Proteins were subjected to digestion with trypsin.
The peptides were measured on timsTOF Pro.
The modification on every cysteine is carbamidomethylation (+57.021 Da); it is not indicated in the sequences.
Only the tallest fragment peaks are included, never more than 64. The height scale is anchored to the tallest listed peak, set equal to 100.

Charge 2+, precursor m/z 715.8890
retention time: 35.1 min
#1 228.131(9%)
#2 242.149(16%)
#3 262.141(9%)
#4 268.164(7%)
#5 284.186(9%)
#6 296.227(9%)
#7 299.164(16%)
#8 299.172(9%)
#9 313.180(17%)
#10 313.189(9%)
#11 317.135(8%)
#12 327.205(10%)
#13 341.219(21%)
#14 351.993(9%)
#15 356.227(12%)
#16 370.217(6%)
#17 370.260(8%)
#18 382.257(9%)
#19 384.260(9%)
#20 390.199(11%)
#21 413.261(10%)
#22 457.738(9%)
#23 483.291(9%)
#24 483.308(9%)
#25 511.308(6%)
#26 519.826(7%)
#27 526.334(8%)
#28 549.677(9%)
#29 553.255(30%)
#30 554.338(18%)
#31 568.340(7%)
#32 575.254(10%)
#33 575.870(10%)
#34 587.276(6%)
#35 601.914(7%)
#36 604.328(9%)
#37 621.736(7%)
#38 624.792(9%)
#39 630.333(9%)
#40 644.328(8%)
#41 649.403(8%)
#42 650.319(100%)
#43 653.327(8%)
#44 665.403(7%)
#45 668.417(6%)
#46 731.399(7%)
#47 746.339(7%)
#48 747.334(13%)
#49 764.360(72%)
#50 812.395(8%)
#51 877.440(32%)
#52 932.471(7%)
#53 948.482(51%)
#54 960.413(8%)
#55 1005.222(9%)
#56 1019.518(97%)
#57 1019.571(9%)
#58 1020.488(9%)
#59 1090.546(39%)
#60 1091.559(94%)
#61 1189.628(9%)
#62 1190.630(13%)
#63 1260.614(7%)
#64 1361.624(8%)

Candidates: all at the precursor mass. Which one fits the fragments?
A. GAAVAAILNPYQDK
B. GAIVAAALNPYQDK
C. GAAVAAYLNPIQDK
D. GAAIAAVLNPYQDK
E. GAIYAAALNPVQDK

The answer is B. b and y ions that find a matching peak: 8 for A, 14 for B, 3 for C, 8 for D and 5 for E.

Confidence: secure
What each peak is:
242.149	b3
262.141	y2
299.172	int. ALN
313.189	int. VAAA
327.205	int. AAAL
341.219	b4
390.199	y3
483.291	b6
526.334	a7
553.255	y4
554.338	b7
649.403	b8-H2O
650.319	y5
746.339	y6-H2O
747.334	y6-NH3
764.360	y6
877.440	y7
948.482	y8
1019.518	y9
1090.546	y10
1189.628	y11